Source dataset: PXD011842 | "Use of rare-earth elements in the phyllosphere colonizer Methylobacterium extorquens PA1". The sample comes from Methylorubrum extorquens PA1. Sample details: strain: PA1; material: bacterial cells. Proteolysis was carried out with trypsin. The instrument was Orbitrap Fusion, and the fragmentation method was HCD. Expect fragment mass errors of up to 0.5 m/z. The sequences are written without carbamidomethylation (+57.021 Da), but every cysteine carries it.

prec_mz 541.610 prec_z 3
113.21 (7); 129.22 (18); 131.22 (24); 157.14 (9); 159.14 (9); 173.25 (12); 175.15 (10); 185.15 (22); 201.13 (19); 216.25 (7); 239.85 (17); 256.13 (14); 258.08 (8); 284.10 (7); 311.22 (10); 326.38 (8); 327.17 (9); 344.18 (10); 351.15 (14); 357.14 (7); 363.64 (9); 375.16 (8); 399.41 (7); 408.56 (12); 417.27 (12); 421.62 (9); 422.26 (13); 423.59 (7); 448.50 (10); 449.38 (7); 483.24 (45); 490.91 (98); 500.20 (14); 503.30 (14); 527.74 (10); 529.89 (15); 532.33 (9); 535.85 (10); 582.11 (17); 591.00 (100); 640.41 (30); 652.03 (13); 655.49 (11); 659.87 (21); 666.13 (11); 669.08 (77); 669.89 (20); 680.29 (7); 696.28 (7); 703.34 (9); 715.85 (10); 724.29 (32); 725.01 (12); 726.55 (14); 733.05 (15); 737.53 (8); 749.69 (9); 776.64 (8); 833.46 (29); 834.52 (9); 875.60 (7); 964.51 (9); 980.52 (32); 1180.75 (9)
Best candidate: ASQGVTVFNTDKAER [very strong]
Modified residues: none
Theoretical neutral mass: 1621.8060 Da
Intensity explained: 51%
Bond coverage: 10 of 14
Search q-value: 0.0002
Protein match: DNA gyrase subunit A (gyrA, A0A1P8QMZ6)
Neutral mass: 1621.808 Da
Interpreted peaks:
m/z 591.00: y_10 2+
m/z 490.91: y_8 2+
m/z 669.08: y_12 2+
m/z 980.52: y_8
m/z 640.41: y_11 2+
m/z 833.46: y_7
m/z 131.22: a_2
m/z 733.05: y_13 2+
m/z 503.30: y_4
m/z 417.27: y_7 2+
m/z 725.01: b_14 2+
m/z 175.15: y_1
m/z 715.85: b_14-H2O 2+
m/z 344.18: b_4
m/z 535.85: parent-H2O 3+
m/z 1180.75: y_10
m/z 834.52: y_7 isotope
m/z 159.14: b_2
m/z 157.14: y_1-H2O
m/z 327.17: b_4-NH3
m/z 776.64: y_14 2+
m/z 375.16: y_3
m/z 357.14: y_3-H2O